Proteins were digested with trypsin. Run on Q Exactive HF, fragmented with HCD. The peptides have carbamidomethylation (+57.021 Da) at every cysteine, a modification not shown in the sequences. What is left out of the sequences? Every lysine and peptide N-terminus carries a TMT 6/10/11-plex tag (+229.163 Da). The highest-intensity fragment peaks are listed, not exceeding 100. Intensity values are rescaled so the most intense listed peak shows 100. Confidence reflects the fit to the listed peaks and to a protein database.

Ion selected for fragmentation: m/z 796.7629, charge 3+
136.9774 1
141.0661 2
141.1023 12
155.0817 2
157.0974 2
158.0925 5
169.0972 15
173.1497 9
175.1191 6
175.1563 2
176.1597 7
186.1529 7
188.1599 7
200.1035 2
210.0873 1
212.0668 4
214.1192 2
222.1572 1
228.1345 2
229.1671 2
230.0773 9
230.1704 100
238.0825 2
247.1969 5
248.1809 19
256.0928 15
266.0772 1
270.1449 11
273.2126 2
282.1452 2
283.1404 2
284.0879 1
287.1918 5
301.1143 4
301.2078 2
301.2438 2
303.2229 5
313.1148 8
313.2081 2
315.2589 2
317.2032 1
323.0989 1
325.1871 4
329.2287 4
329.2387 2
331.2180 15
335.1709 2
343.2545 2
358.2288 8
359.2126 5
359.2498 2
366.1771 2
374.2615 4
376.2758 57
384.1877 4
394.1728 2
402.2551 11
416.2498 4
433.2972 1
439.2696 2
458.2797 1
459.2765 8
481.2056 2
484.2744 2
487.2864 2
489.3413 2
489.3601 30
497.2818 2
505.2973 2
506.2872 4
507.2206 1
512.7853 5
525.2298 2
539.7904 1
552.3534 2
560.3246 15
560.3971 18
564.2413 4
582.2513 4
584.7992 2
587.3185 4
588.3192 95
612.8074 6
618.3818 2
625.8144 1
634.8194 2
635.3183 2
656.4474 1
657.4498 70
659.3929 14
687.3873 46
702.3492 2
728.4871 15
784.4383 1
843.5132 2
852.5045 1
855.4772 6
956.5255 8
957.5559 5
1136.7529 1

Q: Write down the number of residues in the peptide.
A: Length: 20 residues.

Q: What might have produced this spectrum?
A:
1) TAGEVPAM[Oxidation]TGDGVNDAPALK (90%)

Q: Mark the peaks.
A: 141.1023 [PA-28 internal], 157.0974 [GV internal], 169.0972 [PA internal], 214.1192 [VN internal], 230.0773 [ND internal], 230.1704 [tag ion], 301.1143 [NDA internal], 303.2229 [a1], 329.2287 [y4(2+)], 331.2180 [b1], 359.2498 [y1-17], 374.2615 [a2], 376.2758 [y1], 402.2551 [b2], 459.2765 [b3], 489.3601 [y2], 560.3246 [a4], 560.3971 [y3], 588.3192 [b4], 657.4498 [y4], 659.3929 [a5], 687.3873 [b5], 728.4871 [y5], 784.4383 [b6], 843.5132 [y6], 855.4772 [b7], 957.5559 [y7]

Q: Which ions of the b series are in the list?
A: b1, b2, b3, b4, b5, b6 and b7.

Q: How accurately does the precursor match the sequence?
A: The calculated m/z equals 796.7542; accordingly, the error equals +10.9 ppm.

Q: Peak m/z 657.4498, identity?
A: Ion y4 is the peak at m/z 657.4498: the last 4 residues (PALK), charge 1+.